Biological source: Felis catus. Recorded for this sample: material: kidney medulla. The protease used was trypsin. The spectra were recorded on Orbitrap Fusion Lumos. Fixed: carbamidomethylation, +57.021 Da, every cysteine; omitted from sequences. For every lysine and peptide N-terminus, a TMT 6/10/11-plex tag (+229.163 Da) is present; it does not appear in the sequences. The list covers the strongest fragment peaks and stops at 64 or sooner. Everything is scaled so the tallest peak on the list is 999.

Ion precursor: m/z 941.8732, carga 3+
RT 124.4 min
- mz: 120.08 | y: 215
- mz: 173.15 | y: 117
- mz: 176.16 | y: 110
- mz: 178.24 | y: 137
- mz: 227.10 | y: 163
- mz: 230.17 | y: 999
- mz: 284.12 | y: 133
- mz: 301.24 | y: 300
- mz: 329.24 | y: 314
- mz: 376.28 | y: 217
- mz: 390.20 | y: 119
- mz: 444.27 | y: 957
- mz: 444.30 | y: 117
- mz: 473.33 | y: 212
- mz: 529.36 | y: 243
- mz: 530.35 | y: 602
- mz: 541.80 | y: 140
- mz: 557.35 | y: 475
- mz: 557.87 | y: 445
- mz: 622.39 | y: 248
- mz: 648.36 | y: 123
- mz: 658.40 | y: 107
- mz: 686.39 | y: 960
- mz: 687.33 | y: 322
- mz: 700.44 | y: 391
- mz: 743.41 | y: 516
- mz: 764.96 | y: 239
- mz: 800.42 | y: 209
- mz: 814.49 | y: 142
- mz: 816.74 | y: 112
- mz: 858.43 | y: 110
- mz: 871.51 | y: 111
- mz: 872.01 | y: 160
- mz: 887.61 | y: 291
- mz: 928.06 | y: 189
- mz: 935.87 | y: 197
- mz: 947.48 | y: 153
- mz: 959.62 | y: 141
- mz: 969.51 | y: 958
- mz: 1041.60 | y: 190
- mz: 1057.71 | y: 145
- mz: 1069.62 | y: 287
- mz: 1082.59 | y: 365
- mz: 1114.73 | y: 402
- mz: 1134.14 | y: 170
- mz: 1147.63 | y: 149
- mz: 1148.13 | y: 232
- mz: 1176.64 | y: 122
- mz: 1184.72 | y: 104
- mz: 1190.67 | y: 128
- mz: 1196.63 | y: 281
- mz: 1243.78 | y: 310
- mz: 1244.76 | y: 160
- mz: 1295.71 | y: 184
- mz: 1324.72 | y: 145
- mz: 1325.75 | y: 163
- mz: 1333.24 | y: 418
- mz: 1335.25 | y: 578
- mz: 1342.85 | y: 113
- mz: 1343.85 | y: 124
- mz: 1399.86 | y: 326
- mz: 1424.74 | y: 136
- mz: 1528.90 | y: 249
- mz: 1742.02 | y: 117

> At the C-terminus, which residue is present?
Lysine, i.e. K.

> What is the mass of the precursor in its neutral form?
2822.598 Da, where the mass equals 3 times (m/z − 1.00728).

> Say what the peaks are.
ion	m/z
y(1) +K	376.28
y(2) +P	473.33
y(3) +G	530.35
y(4) +K	887.61
y(4)^2+	444.30
y(6) +GL	1057.71
y(6)^2+	529.36
y(7) +G	1114.73
y(7)^2+	557.87
y(8) +E	1243.78
y(8)^2+	622.39
y(9) +V	1342.85
y(10) +G	1399.86
y(10)^2+	700.44
y(11) +E	1528.90
y(11)^2+	764.96
y(12)^2+ +V	814.49
y(13) +N	1742.02
y(13)^2+	871.51
y(14)^2+ +I	928.06
y(17)^2+ +GPE	1069.62
y(18)^2+ +E	1134.14
y(19)^2+ +I	1190.67
b(1) +V	329.24
b(2) +D	444.27
b(3) +I	557.35
b(4) +E	686.39
b(5) +G	743.41
b(7) +PE	969.51
b(8) +I	1082.59
b(9) +N	1196.63
b(10) +V	1295.71
b(11) +E	1424.74
b(18)^2+	1147.63
a(1)	301.24
a(4)	658.40
precursor-H2O^3+	935.87
int PE	227.10
int EGP	284.12
intact tag	230.17
y(13)^2+ iso1	872.01
b(18)^2+ iso1	1148.13
y(9) iso1	1343.85

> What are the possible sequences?
  VDIEGPEINVEGVEGGLKGPK | very strong

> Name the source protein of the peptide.
AHNAK nucleoprotein (AHNAK, A0ABI8ARF9), residues 3420 to 3440.